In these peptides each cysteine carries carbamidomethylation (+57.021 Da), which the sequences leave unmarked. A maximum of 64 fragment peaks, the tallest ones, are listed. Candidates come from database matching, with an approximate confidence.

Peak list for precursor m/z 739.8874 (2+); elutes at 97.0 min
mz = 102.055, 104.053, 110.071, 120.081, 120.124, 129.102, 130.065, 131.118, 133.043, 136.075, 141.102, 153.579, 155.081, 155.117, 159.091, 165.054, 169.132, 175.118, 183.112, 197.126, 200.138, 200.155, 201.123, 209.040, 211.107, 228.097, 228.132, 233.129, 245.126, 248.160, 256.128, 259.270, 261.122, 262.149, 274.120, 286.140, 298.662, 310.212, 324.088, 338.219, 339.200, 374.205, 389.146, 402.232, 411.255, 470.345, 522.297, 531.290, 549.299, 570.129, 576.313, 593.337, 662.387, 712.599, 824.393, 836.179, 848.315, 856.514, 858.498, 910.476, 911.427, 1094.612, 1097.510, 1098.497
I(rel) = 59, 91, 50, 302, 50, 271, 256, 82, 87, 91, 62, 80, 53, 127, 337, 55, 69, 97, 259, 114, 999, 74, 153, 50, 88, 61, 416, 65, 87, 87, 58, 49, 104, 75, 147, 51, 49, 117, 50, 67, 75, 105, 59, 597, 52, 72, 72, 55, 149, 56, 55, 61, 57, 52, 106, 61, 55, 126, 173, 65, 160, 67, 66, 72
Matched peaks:
a2	200.138
y4	402.232
b2	228.132
imm. F	120.081
y1-H2O	129.102
y8	858.498
y5	549.299
int(PVL)	310.212
imm. M	104.053
b2-NH3	211.107
y2	248.160
int(PGT)	256.128
y6	662.387
y5-H2O	531.290
Top candidate: NIMDFPVLFPGTK (0.99)
Mods: none
Chemical formula: C70H107N15O18S
Mass error: -2.5 ppm
Bonds covered: 6 of 12
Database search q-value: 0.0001
From protein: DNA 3'-5' helicase (NITMOv2_1186, A0A0K2G9J8)
Residues: 289-301
Organism: Nitrospira moscoviensis
Residues whose order the peaks leave open: N1-I2, M3-F5, P6-V7, P10-G11, T12-K13

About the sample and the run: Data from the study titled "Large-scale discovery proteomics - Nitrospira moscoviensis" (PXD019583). This sample is of Nitrospira moscoviensis origin. Conditions of this sample: run type: fraction series; strain: M-1; genome: NZ_CP011801.1; material: cells; medium: NOB mineral salts medium with nitrite; setting: membrane bioreactor, steady state; extract: soluble protein fraction, high pH reversed-phase fractionated; fraction: high pH fraction 7. Protease used: trypsin. Instrument | Q Exactive.